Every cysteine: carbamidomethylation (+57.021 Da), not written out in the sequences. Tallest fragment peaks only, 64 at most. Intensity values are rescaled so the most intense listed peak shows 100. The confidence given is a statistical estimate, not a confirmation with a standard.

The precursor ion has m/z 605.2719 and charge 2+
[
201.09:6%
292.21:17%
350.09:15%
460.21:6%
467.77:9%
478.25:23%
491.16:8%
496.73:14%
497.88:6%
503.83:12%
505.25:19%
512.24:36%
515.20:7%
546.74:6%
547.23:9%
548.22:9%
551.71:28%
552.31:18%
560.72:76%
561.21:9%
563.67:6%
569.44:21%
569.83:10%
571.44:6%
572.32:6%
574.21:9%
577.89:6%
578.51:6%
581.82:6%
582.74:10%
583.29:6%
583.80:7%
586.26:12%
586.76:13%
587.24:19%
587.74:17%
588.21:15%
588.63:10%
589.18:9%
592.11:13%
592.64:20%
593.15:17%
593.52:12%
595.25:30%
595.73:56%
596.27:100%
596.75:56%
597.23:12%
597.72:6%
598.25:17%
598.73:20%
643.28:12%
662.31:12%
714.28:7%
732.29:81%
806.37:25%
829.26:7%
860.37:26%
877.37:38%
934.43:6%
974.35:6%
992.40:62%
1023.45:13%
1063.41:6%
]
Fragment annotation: 596.27 p-H2O(2+), 732.29 y8, 560.72 b11(2+), 992.40 b10, 877.37 b9, 512.24 y10(2+), 860.37 y9, 806.37 b8, 478.25 b4, 350.09 b3, 496.73 b10(2+), 1023.45 y10, 662.31 b6, 547.23 a5, 548.22 y6, 491.16 y5, 714.28 y8-H2O, 460.21 b4-H2O, 974.35 b10-H2O, 201.09 y2-NH3
Candidate: GEYKPSGSADQA
ID confidence: firm
Monoisotopic mass: 1208.5309 Da; Mass error: -1.4 ppm; Observed mass: 1208.529 Da; Order not fixed by the main ion series: G1-E2, P5-S6

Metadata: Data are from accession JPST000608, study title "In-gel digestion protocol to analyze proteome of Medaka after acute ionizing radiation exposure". Chloroform/methanol/water homogenization, SDS-PAGE, each lane cut into 10 sections, in-gel DTT/iodoacetamide reduction-alkylation and trypsin digestion; nanoLC C18 PepMap 90 min gradient, Orbitrap Fusion, ion-trap CID MS2 top-speed. The digesting enzyme was trypsin. Fragments were measured at unit resolution, so match them within 0.5 m/z.